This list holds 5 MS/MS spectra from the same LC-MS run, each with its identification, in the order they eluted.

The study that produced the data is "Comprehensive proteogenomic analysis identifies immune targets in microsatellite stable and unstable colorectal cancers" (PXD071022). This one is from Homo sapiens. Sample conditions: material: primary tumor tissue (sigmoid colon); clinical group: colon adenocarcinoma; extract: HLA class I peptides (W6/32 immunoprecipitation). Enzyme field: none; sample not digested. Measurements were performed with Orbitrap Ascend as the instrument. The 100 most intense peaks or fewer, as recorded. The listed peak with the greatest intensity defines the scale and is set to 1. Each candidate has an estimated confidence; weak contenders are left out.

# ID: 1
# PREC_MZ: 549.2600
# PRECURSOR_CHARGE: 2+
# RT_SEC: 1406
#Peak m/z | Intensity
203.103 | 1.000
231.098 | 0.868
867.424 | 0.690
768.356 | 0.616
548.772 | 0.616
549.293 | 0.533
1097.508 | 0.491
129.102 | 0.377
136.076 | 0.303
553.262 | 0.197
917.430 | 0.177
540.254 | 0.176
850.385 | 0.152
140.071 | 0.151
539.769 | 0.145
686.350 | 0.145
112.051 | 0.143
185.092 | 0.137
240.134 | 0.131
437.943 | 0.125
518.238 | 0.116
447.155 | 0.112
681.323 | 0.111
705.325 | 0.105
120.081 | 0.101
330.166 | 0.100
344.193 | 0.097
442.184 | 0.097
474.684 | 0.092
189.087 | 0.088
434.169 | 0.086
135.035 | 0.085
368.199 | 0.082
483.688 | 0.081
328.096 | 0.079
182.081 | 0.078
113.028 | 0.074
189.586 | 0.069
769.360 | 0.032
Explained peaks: 136.08 (immonium Y) | 182.08 (y1) | 203.10 (a2) | 231.10 (b2) | 330.17 (b3) | 344.19 (int SQK) | 540.25 (precursor-H2O 2+) | 553.26 (y4) | 681.32 (y5) | 768.36 (y6) | 769.36 (y6 iso1) | 867.42 (y7) | 1097.51 (precursor)
Peptide: TEVSQKENY (almost certain)
Modified residues: none; Molecular formula: C46H72N12O19

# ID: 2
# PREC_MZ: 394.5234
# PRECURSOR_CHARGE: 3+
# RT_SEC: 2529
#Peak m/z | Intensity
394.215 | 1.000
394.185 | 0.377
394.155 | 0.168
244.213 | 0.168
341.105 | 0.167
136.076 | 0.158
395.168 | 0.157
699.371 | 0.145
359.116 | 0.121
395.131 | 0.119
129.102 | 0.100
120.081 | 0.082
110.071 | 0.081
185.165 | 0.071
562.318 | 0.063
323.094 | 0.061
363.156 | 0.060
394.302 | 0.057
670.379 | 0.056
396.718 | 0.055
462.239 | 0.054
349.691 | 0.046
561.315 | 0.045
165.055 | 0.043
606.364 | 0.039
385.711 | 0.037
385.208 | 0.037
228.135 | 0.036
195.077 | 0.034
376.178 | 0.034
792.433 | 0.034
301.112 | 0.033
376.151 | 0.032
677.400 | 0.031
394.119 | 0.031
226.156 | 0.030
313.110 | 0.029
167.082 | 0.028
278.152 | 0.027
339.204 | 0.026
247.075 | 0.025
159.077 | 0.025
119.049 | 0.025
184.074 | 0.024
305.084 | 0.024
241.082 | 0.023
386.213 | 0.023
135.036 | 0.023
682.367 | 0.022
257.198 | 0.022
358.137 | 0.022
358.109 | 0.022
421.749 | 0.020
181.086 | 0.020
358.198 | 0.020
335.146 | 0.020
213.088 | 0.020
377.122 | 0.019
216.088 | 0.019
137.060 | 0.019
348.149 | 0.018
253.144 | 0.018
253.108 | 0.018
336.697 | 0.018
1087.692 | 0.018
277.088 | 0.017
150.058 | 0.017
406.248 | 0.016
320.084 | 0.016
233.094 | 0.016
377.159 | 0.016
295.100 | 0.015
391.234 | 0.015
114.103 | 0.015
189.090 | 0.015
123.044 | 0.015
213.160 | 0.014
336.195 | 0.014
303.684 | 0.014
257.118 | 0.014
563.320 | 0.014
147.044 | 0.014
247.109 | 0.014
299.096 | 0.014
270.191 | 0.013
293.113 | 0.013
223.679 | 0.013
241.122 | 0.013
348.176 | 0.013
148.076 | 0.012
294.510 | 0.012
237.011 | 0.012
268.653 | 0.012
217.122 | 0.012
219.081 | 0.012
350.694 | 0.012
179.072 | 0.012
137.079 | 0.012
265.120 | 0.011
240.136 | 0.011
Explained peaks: 150.06 (y1) | 241.08 (b2-H2O) | 278.15 (y2) | 303.68 (y5 2+) | 339.20 (y6 2+) | 396.72 (y7 2+) | 406.25 (y3) | 462.24 (y8 2+) | 606.36 (y5) | 677.40 (y6) | 792.43 (y7)
Peptide: EEMDASIKKM (highly likely)
Modified residues: none; Molecular formula: C48H84N12O18S2

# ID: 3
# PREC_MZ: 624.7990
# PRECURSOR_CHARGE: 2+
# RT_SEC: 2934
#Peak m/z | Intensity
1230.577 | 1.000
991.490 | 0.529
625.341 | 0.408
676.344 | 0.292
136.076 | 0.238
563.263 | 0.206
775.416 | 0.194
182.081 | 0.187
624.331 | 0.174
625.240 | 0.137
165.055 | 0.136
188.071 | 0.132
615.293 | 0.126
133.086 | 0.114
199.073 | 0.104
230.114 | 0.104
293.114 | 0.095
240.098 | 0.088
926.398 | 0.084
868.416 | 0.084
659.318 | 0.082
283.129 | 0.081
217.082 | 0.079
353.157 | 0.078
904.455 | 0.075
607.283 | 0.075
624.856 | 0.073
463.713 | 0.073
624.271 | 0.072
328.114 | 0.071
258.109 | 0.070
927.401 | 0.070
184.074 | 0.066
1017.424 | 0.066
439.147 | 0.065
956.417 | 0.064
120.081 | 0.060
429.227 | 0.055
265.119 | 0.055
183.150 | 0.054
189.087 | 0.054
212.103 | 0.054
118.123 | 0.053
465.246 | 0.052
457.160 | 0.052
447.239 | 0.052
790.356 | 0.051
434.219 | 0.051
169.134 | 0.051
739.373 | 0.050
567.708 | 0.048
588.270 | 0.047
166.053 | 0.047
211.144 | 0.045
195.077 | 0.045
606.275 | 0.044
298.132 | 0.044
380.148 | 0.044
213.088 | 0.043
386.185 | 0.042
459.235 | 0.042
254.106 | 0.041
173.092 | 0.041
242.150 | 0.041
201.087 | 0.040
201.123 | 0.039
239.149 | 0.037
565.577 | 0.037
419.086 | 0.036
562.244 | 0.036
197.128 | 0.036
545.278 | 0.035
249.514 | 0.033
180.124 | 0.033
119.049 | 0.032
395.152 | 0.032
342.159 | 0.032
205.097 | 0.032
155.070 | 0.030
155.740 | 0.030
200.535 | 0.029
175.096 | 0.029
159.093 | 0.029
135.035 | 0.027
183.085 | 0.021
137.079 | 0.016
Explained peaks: 230.11 (a2) | 240.10 (b2-H2O) | 258.11 (b2) | 328.11 (b3-NH3) | 434.22 (y3) | 457.16 (b4-NH3) | 563.26 (y4) | 659.32 (y5-NH3) | 676.34 (y5) | 775.42 (y6) | 904.46 (y7) | 991.49 (y8)
Peptide: QESEVLERQM (almost certain)
Modified residues: none; Molecular formula: C50H85N15O20S

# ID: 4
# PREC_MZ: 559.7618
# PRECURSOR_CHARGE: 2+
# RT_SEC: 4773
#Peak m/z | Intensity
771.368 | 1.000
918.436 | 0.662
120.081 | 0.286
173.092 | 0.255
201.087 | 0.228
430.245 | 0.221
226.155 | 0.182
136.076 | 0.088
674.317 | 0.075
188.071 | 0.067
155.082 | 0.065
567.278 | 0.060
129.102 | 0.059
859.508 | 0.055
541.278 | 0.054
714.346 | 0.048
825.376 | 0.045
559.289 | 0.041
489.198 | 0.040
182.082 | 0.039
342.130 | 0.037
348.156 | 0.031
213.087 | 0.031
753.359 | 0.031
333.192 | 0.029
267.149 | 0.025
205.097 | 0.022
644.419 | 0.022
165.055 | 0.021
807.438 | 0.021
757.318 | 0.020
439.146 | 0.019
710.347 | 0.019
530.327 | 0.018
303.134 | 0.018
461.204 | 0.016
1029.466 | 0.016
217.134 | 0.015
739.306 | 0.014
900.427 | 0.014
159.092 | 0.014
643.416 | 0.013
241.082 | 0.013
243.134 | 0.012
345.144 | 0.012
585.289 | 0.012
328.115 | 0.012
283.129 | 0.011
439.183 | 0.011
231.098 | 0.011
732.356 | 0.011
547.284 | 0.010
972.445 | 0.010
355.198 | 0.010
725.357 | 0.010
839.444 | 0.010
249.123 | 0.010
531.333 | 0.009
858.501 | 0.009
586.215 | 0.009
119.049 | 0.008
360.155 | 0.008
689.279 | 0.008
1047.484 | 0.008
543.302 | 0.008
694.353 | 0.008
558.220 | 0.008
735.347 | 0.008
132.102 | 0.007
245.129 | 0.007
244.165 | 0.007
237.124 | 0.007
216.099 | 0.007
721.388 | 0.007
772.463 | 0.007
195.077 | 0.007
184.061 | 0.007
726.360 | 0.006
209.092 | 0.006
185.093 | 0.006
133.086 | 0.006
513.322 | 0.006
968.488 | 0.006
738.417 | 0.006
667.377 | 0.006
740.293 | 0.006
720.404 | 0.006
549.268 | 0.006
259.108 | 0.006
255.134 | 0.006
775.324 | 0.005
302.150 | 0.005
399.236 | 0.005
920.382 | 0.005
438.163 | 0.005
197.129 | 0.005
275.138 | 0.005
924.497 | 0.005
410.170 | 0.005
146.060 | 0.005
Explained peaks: 120.08 (immonium F) | 159.09 (immonium W) | 173.09 (a2) | 185.09 (int PD-CO) | 201.09 (b2) | 205.10 (y1) | 213.09 (int PD) | 217.13 (int FP-CO) | 226.16 (int PK) | 245.13 (int FP) | 333.19 (y2) | 342.13 (int PDE) | 348.16 (b3) | 355.20 (int EPK) | 360.16 (int FPD) | 430.25 (y3) | 439.18 (int PDEP) | 489.20 (int EFPD) | 541.28 (y4-H2O) | 567.28 (int PDEPK) | 674.32 (y5) | 689.28 (b6) | 753.36 (y6-H2O) | 771.37 (y6) | 900.43 (y7-H2O) | 918.44 (y7) | 1029.47 (y8-H2O) | 1047.48 (y8)
Peptide: AEFPDEPKW (almost certain)
Modified residues: none; Molecular formula: C53H71N11O16

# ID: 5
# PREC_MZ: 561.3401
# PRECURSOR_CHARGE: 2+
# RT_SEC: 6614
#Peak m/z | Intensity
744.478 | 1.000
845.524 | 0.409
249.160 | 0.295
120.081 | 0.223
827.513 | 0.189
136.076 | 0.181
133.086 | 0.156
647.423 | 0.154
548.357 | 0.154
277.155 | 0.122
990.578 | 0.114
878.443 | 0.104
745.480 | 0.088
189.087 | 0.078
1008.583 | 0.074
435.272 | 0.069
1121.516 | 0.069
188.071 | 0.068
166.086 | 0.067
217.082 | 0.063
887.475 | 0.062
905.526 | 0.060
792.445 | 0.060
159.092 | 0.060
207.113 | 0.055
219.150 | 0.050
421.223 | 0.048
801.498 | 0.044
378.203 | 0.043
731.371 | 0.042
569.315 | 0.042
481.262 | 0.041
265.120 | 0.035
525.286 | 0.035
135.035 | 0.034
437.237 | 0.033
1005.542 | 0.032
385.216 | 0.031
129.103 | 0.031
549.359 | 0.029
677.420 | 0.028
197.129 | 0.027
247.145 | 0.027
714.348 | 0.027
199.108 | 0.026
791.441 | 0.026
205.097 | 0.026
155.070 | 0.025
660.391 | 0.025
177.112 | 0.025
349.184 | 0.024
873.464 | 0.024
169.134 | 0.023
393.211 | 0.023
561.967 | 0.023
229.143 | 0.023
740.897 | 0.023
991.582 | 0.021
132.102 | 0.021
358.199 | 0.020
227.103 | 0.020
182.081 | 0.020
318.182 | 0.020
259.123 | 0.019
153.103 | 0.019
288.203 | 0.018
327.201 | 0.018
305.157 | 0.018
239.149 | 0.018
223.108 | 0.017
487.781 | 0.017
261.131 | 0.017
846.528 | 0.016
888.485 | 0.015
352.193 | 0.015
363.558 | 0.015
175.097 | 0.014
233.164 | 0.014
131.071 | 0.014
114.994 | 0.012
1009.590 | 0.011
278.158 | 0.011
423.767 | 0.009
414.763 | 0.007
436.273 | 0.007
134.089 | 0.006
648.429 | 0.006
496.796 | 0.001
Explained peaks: 120.08 (immonium F) | 136.08 (immonium Y) | 166.09 (y1) | 169.13 (int PV-CO) | 197.13 (int PV) | 199.11 (int TP) | 249.16 (a2) | 265.12 (int YT) | 277.16 (b2) | 278.16 (b2 iso1) | 378.20 (b3) | 435.27 (y3) | 436.27 (y3 iso1) | 548.36 (y4) | 549.36 (y4 iso1) | 647.42 (y5) | 648.43 (y5 iso1) | 744.48 (y6) | 745.48 (y6 iso1) | 827.51 (y7-H2O) | 845.52 (y7) | 846.53 (y7 iso1) | 990.58 (y8-H2O) | 991.58 (y8-H2O iso1) | 1008.58 (y8) | 1009.59 (y8 iso1)
Peptide: LYTPVLIRF (almost certain)
Modified residues: none; Molecular formula: C56H88N12O12